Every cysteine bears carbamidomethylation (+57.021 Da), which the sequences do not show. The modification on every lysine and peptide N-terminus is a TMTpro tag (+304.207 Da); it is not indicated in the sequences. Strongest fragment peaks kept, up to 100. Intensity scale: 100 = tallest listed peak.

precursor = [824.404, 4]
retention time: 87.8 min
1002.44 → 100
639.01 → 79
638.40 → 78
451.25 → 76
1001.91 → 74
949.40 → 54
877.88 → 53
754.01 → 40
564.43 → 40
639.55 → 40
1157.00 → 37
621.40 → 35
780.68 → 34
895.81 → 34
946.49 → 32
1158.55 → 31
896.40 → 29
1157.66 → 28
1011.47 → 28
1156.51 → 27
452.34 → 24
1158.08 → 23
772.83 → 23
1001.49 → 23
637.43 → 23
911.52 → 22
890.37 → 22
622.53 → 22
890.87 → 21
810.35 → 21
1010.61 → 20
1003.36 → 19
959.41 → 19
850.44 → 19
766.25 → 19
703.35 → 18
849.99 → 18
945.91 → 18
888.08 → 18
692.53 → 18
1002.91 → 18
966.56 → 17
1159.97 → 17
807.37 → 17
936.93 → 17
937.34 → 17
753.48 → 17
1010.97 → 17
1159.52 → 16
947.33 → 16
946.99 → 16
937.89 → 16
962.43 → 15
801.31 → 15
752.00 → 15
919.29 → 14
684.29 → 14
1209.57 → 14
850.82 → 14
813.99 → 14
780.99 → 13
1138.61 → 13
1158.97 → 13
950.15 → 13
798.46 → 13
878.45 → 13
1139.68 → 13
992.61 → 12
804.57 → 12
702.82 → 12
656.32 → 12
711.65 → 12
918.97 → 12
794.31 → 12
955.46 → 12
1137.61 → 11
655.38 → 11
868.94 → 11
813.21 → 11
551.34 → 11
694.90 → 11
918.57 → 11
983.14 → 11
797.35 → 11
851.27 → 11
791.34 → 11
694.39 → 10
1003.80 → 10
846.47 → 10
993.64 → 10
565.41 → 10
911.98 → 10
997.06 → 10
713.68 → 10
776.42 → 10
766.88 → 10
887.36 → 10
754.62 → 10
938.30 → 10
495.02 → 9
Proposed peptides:
#1 MTEEPLMCAYCVTEPGAGSDVAGIK - probable, 90%
PTMs: only the fixed ones
Molecular formula: C128[13C]14H230N30[15N]4O46S4
Theoretical neutral mass: 3293.5937 Da
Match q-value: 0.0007
Protein match: Medium-chain specific acyl-CoA dehydrogenase, mitochondrial (ACADM, P11310)
Residues: 149-173
Marked peaks: 451.25 [y1] | 564.43 [y2] | 621.40 [y3] | 692.53 [y4] | 702.82 [y12++] | 753.48 [y13++] | 895.81 [b12++] | 945.91 [b13++] | 1010.61 [b14++] | 638.40 [a3 or y11++] | 452.34 [y1 M+1] | 565.41 [y2 M+1]

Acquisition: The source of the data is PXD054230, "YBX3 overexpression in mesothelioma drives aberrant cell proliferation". The sample was sourced from Homo sapiens. The protease used was trypsin. For these measurements the instrument was Orbitrap Fusion Lumos and fragmentation was done by CID. Fragment masses are of low resolution, good to about 0.5 m/z.